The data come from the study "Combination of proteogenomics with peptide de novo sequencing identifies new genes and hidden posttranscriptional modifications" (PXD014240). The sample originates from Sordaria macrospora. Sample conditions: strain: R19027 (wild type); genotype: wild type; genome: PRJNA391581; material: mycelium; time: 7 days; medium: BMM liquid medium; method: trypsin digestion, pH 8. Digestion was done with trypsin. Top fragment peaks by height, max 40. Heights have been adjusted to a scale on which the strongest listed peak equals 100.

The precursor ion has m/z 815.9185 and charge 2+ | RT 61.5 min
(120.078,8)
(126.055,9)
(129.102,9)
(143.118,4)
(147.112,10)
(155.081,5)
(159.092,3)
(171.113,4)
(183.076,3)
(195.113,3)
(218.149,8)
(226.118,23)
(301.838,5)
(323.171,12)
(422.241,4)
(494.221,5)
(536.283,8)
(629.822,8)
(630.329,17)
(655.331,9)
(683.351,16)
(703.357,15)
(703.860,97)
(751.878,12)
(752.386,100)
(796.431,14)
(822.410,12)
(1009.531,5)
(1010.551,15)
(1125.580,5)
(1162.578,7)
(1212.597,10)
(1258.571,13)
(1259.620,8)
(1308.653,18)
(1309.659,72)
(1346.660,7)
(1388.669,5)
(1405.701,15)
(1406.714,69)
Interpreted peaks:
  147.112 y1
  218.149 y2
  422.241 y4
  536.283 y5
  683.351 y6
  796.431 y7
  1009.531 y9
  1308.653 y12
  1405.701 y13
  703.357 y13^2
  751.878 y14^2
  226.118 b3
  323.171 b4
  129.102 y1-H2O
  1388.669 y13-NH3
  494.221 int PPPSD
  120.078 F immonium
Leading candidate: AGPPPSDNVLFNGFAK
Match probability: 0.99
Modifications: none | Monoisotopic mass: 1629.8151 Da | Error: +4.5 ppm | Explained intensity: 28% | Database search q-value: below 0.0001 | Measured neutral mass: 1629.822 Da | Residues the ladder does not order: A1-G2, P5-D7, N8-V9, G13-F14